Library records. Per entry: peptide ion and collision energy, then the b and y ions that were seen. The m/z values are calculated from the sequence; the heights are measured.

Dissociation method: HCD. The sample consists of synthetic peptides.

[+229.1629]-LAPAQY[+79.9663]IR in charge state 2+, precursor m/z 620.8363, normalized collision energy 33
BEGIN PEAKS
(175.119 49%) "y1"
(288.203 3%) "y2"
(343.254 76%) "b1"
(414.194 3%) "y6^2"
(414.291 100%) "b2"
(449.713 3%) "y7^2"
(511.344 2%) "b3"
(531.233 5%) "y3"
(582.381 18%) "b4"
(659.291 4%) "y4"
(710.440 24%) "b5"
(730.328 10%) "y5"
(827.381 84%) "y6"
(898.418 45%) "y7"
(953.469 17%) "b6"
(1066.554 14%) "b7"
END PEAKS

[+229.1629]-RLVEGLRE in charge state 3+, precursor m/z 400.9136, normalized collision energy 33
BEGIN PEAKS
(148.060 15%) "y1"
(193.639 38%) "b1^2"
(250.181 6%) "b2^2"
(299.716 5%) "b3^2"
(304.162 9%) "y2"
(364.237 18%) "b4^2"
(386.271 4%) "b1"
(392.748 52%) "b5^2"
(417.246 7%) "y3"
(449.290 28%) "b6^2"
(474.267 100%) "y4"
(527.340 9%) "b7^2"
(603.310 65%) "y5"
(702.378 13%) "y6"
(784.488 5%) "b5"
(815.462 10%) "y7"
END PEAKS

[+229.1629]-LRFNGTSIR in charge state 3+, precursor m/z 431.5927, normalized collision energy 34
BEGIN PEAKS
(175.119 100%) "y1"
(188.121 1%) "y3^2"
(250.181 21%) "b2^2"
(288.203 15%) "y2"
(323.716 2%) "b3^2"
(343.254 26%) "b1"
(375.235 53%) "y3"
(380.737 6%) "b4^2"
(409.248 8%) "b5^2"
(459.772 24%) "b6^2"
(475.762 8%) "y8^2"
(476.283 20%) "y4"
(499.355 2%) "b2"
(503.288 63%) "b7^2"
(533.304 49%) "y5"
(559.830 18%) "b8^2"
(646.424 7%) "b3"
(647.347 28%) "y6"
(794.416 27%) "y7"
(918.536 4%) "b6"
(1005.568 9%) "b7"
END PEAKS